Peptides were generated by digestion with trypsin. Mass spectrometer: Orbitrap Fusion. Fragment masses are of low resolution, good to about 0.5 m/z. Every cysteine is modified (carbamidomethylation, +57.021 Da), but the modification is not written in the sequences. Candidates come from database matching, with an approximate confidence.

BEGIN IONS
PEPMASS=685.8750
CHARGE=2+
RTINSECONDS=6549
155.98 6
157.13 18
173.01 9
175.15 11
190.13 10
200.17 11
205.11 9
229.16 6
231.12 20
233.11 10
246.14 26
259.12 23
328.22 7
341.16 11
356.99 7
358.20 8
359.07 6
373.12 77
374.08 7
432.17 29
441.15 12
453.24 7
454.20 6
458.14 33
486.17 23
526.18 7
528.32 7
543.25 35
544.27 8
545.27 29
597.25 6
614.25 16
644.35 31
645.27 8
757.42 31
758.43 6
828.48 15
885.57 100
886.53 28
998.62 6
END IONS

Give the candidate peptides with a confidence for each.
[Gln->pyro-Glu]-QFNIGALVIGEAR
Conf.: very strong

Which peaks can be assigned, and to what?
157.13 -> y1-H2O; 175.15 -> y1; 229.16 -> y2-NH3; 231.12 -> a2; 246.14 -> y2; 259.12 -> b2; 358.20 -> y3-NH3; 373.12 -> b3; 374.08 -> b3 M+1; 432.17 -> y4; 458.14 -> a4; 486.17 -> b4; 526.18 -> b5-NH3; 528.32 -> y5-NH3; 543.25 -> b5; 544.27 -> b5 M+1; 545.27 -> y5; 597.25 -> b6-NH3; 614.25 -> b6; 644.35 -> y6; 645.27 -> y6 M+1; 757.42 -> y7; 758.43 -> y7 M+1; 828.48 -> y8; 885.57 -> y9; 886.53 -> y9 M+1; 998.62 -> y10

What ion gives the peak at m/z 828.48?
For m/z 828.48, the assignment is y8: the last 8 residues (ALVIGEAR), charge 1+.

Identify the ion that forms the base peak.
It is y9 at m/z 885.57: the last 9 residues (GALVIGEAR), charge 1+.

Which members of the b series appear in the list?
b2, b3, b4, b5 and b6.

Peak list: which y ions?
y1, y2, y4, y5, y6, y7, y8, y9 and y10.